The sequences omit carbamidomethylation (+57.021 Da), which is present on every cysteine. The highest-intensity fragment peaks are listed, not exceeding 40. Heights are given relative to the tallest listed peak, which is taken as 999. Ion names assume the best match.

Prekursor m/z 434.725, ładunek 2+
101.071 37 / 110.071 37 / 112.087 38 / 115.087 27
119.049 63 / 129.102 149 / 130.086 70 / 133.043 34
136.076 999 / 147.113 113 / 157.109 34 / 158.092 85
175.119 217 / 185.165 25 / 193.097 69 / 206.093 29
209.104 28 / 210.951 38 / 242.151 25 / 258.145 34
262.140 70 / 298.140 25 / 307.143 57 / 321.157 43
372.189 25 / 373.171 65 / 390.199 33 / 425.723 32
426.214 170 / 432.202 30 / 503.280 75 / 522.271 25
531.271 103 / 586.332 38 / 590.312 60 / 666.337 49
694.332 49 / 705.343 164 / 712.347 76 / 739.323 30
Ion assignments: 112.087 imm. R-NH3 | 136.076 imm. Y | 157.109 y_1-H2O | 158.092 y_1-NH3 | 175.119 y_1 | 321.157 y_2-NH3 | 425.723 parent-H2O^2+ | 426.214 parent-NH3^2+ | 432.202 b_4 | 531.271 b_5 | 666.337 a_6 | 694.332 b_6 | 712.347 y_6
Possible peptides:
1) RSMGVYR (confidence 0.98)
PTMs: none
Elemental formula: C36H61N13O10S
Calculated mass: 867.4385 Da
Share of listed intensity explained: 57%
Bond coverage: 4 of 6
Protein match: Pentraxin family member (LOC100136583, P79905)
Location: 90-96
Species: Salmo salar
Measured neutral mass: 867.435 Da

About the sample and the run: This sample is of Salmo salar origin. Recorded for this sample: material: blood serum. Digested with trypsin. Run on Q Exactive, fragmented with HCD.